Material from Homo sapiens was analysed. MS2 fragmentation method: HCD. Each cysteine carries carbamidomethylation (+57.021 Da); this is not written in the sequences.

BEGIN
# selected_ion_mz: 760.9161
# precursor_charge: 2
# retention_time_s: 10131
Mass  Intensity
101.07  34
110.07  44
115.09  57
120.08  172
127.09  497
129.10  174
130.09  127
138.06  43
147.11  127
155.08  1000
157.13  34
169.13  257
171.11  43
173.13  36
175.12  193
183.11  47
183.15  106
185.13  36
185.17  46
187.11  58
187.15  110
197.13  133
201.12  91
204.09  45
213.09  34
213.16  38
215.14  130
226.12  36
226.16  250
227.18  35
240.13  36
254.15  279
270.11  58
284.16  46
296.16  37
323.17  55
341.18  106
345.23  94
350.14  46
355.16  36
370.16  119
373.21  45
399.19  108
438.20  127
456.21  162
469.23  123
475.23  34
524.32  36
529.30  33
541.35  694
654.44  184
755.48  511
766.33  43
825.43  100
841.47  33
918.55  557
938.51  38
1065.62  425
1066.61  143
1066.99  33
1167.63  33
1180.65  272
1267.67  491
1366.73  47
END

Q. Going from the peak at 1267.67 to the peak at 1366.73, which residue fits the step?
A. A difference of 99.06 is observed; it matches valine (V), residue mass 99.07.

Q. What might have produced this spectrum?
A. GPVSDFYTLPVGIR (confidence 0.99)

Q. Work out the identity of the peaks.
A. 175.12 is y1, 345.23 is y3, 541.35 is y5, 654.44 is y6, 755.48 is y7, 918.55 is y8, 1065.62 is y9, 1180.65 is y10, 1267.67 is y11, 1366.73 is y12, 155.08 is b2, 254.15 is b3, 341.18 is b4, 456.21 is b5, 524.32 is y5-NH3, 323.17 is b4-H2O, 438.20 is b5-H2O, 127.09 is a2, 226.16 is a3, 169.13 is internal PV-CO, 171.11 is internal GI, 187.11 is internal VS, 187.15 is internal TL-CO, 197.13 is internal PV, 215.14 is internal TL, 284.16 is internal PVS, 350.14 is internal SDF, 399.19 is internal PVSD, 120.08 is Imm-F

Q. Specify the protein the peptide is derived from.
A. Beta-glucuronidase (GUSB, P08236), residues 314 to 327.